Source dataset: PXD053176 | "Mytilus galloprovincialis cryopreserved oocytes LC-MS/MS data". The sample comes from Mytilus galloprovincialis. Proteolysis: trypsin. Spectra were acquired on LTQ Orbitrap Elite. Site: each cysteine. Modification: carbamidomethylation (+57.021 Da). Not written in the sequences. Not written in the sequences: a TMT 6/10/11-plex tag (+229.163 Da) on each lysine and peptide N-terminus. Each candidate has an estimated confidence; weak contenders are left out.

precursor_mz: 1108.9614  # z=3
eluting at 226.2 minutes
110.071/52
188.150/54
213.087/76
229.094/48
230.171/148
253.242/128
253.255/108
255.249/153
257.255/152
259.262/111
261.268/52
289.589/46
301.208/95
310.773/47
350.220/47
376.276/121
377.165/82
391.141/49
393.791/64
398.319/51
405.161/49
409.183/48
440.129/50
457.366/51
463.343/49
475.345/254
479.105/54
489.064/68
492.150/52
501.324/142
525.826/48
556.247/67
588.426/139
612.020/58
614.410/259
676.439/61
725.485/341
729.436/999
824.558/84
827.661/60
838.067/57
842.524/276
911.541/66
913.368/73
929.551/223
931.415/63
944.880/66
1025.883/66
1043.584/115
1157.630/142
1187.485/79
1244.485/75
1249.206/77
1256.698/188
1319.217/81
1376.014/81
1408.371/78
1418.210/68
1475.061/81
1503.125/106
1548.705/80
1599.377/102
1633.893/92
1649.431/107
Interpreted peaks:
  376.276 y1
  475.345 y2
  588.426 y3
  725.485 y4
  824.558 y5
  301.208 b1
  501.324 b3
  614.410 b4
  729.436 b5
  842.524 b6
  929.551 b7
  1043.584 b8
  1157.630 b9
  1256.698 b10
  911.541 b7-H2O
  213.087 int(PD)
  229.094 int(NN)
  350.220 int(LVH)
  405.161 int(PFC)
  110.071 imm H
  230.171 whole tag
Proposed sequence: ATVLDLSNNVISTLPDPFCTLVHLVK
How sure: 99%
Formula: C145[13C]8H252N34[15N]2O43S
Precursor error: +1.7 ppm
Explained intensity: 55%
Cleavages seen: 14 of 25
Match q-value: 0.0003
Source protein: Leucine-rich repeat-containing protein 59 (MGAL_10B014309, A0A8B6ELV7)
Protein positions: 36-61
Species: Mytilus galloprovincialis
Order not shown by the fragments: T2-V3, I11-L21